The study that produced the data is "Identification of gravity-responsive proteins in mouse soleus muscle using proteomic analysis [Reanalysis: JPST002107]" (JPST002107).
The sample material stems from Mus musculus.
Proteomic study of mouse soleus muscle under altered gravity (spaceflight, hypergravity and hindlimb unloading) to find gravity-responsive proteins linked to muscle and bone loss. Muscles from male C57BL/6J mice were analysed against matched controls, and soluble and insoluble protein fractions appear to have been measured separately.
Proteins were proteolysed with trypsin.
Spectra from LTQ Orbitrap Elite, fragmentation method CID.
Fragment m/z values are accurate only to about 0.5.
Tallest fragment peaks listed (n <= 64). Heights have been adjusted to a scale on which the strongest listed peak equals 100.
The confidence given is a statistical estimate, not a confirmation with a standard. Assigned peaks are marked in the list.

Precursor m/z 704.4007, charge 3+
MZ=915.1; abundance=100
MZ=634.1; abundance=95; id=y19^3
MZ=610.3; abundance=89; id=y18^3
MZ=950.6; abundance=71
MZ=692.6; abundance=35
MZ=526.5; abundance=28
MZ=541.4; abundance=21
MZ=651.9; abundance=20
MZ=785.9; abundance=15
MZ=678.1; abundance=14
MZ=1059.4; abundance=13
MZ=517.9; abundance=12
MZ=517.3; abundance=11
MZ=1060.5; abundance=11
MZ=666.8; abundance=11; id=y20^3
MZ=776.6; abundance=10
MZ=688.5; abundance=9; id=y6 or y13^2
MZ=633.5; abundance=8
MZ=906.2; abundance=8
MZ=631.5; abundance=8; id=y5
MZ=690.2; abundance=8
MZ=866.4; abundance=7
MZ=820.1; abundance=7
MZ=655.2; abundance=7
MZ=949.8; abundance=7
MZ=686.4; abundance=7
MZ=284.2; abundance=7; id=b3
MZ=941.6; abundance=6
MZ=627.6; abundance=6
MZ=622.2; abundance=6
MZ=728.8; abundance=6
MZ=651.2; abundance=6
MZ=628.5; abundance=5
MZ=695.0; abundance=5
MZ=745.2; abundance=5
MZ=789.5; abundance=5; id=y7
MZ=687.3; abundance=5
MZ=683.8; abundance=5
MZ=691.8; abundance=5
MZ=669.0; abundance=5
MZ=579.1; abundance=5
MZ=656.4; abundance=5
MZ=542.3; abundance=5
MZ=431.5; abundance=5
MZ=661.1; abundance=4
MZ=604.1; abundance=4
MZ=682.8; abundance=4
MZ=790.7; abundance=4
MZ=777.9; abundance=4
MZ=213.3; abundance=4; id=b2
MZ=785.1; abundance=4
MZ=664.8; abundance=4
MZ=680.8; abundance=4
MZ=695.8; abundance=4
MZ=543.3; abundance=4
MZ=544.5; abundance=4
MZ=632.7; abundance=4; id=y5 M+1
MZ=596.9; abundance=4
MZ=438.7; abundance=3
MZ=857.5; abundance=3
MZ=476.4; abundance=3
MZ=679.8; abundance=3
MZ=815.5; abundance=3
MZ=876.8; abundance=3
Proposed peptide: IVAPGKGILAADESTGSIAK(cam)R
ID confidence: more likely than not, 65%
Measured neutral mass: 2110.180 Da